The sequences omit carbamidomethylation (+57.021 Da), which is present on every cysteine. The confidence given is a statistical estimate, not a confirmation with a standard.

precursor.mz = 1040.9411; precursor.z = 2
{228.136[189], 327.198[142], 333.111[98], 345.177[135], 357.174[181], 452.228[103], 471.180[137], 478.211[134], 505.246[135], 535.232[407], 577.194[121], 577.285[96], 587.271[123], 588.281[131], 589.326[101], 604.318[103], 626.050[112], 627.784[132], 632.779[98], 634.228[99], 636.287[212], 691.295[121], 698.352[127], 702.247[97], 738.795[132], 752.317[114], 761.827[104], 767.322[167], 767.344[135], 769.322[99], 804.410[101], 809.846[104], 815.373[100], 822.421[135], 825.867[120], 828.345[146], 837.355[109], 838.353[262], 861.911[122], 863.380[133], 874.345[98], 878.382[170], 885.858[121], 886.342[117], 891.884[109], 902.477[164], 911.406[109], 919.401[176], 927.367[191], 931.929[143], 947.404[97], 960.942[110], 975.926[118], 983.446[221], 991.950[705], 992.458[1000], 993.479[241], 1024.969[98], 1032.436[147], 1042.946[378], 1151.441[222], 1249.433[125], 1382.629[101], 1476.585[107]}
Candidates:
  VQEFTVKS(ph)EDAMTGDTDK	0.99
Formula: C83H134N21O37PS; Monoisotopic mass: 2079.8708 Da; Precursor error: -1.5 ppm; Bonds covered: 9 of 17; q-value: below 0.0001; Organism: Homo sapiens; Neutral mass: 2079.868 Da; Order taken from the database: V1-Q2, F4-T5, V6-K7, S8-D10, D15-K18
Fragment ions: 478.211 = y4, 535.232 = y5, 636.287 = y6, 767.322 = y7, 838.353 = y8, 1249.433 = y11, 1476.585 = y13, 738.795 = y13^2, 927.367 = y16^2, 228.136 = b2, 357.174 = b3, 345.177 = y3-18, 1151.441 = y11-98, 878.382 = y16-98^2, 587.271 = b5-18, 991.950 = precursor-98^2, 1032.436 = precursor-17^2, 992.458 = precursor-98^2 M+1

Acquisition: Organism of origin: Homo sapiens. Protease: trypsin. Tandem mass spectra were obtained on autoflex.